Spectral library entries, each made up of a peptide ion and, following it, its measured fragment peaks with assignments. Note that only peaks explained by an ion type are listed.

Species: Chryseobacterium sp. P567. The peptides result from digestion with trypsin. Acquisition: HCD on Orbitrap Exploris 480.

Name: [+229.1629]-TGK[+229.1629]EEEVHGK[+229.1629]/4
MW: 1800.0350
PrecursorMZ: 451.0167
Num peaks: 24
110.071 814 imm. H
195.088 14 HG internal
209.140 14 VH-CO internal
230.170 119 cleaved tag
237.135 42 VH internal
285.682 483 y3++
331.218 14 b1
335.216 63 y4++
373.253 45 b3++
376.276 82 y1
433.297 825 y2
437.774 121 b4++
446.514 20 precursor-H2O++++
446.763 13 precursor-NH3++++
456.923 17 b8+++
490.948 11 y9+++
502.295 285 b5++
557.812 16 b6-H2O++
566.816 999 b6++
570.356 195 y3
607.346 11 b7-H2O++
616.350 336 b7++
669.424 14 y4
1132.624 14 b6
Certainty: near certain, 99%